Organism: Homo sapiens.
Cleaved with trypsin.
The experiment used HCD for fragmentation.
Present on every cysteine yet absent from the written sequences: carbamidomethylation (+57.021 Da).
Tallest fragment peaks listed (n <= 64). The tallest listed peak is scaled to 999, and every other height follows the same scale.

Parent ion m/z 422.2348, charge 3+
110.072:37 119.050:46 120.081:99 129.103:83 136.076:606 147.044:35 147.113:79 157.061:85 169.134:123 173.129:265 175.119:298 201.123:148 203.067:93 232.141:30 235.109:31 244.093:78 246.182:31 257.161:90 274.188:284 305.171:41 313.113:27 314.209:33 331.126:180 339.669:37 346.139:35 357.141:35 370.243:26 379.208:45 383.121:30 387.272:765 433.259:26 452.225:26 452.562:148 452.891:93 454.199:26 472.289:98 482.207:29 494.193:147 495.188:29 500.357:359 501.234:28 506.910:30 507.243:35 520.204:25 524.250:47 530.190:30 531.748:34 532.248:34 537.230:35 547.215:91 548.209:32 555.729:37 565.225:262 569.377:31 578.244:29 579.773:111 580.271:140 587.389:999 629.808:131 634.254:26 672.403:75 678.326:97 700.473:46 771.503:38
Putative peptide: SDQYAISLIVR
Probability correct: 99%
Other contenders: none found
Formula: C56H93N15O18
Error: +0.2 ppm
Explained intensity: 68%
From protein: WD repeat and coiled-coil-containing protein (WDCP, Q9H6R7)
Residues: 419-429
Neutral mass: 1263.683 Da
Stretches of unproven order: S1-D2
Fragment annotation: y(5) 587.39 | y(3) 387.27 | Y immonium 136.08 | y(4) 500.36 | y(1) 175.12 | y(2) 274.19 | IS-28 internal 173.13 | b(5) 565.23 | b(3) 331.13 | IS internal 201.12 | b(4) 494.19 | b(2) 203.07 | b(5)-18 547.22 | y(2)-17 257.16 | DQ internal 244.09 | y(6) 700.47 | y(7) 771.50 | a(5) 537.23 | ISL internal 314.21 | y(5)-18 569.38 | YA internal 235.11 | b(3)-18 313.11 | y(3)-17 370.24